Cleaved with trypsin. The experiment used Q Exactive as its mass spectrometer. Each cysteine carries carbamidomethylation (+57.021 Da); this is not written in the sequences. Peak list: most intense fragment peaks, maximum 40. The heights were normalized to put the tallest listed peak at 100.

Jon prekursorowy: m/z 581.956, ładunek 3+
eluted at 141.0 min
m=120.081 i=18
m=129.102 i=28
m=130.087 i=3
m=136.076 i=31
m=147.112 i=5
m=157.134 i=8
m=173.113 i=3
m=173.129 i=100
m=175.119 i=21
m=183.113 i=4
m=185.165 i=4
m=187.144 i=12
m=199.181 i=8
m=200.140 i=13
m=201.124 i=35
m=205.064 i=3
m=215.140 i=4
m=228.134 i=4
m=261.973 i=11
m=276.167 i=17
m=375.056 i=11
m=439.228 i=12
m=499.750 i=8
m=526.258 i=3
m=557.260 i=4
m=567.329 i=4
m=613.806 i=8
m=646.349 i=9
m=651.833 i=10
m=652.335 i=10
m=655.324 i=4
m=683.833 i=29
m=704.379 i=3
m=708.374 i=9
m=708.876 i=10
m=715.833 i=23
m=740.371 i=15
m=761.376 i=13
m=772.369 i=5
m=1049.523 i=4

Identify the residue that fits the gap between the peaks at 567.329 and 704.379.
It works out to 137.050, which fits histidine (H) (residue mass 137.059).

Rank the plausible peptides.
SIIGM[Oxidation]IDM[Oxidation]FHKYTR (prob. 99%)

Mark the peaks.
120.081,imm F
136.076,imm Y
173.129,a2
175.119,y1
183.113,b2-H2O
201.124,b2
205.064,internal-GM[Oxidation]
276.167,y2
439.228,y3
499.750,y7^2+
557.260,y8^2+
567.329,y4
613.806,y9^2+
683.833,y11-CH4SO^2+
704.379,y5
715.833,y11^2+
740.371,y12-CH4SO^2+
772.369,y12^2+
1049.523,y8-CH4SO